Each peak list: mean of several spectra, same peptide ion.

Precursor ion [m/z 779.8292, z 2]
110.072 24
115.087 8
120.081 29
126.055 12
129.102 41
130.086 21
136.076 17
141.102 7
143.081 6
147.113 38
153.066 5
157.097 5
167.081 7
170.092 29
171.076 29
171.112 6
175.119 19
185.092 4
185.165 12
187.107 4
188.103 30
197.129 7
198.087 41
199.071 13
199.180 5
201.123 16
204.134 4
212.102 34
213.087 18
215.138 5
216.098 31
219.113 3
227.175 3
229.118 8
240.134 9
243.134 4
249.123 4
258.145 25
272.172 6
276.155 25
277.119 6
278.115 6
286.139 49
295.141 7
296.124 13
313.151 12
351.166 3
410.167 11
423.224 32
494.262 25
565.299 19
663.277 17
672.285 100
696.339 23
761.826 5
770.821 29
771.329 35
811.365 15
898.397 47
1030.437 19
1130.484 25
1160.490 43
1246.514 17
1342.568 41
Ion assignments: 147.113: y1 +K, 276.155: y2 +E, 423.224: y3 +F, 494.262: y4 +A, 565.299: y5 +A, 696.339: y6 +M, 811.365: y7 +D, 898.397: y8 +S, 1246.514: y11 +NSM[Oxidation], 672.285: y12++ +P, 216.098: b2 +QS, 313.151: b3 +P, 129.102: y1-H2O, 130.086: y1-NH3, 258.145: y2-H2O, 663.277: y12-H2O++, 198.087: b2-H2O, 199.071: b2-NH3, 295.141: b3-H2O, 296.124: b3-NH3, 410.167: b4-NH3, 188.103: a2, 770.821: p-H2O++, 115.087: int. AA-CO, 143.081: int. AA, 157.097: int. SP-CO, 167.081: int. SP-H2O, 185.092: int. SP, 212.102: int. PN, 219.113: int. AF, 249.123: int. FE-CO, 277.119: int. FE, 120.081: imm F, 771.329: p-H2O++ isotope
Shortlist: {"QSPNSM[Oxidation]SDMAAFEK": "99%"}
Formula: C63H99N17O25S2 | Bonds covered: 10 of 13 | Order not shown by the fragments: Q1-S2, N4-M6

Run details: The sample originates from Escherichia coli. Frag. method: HCD.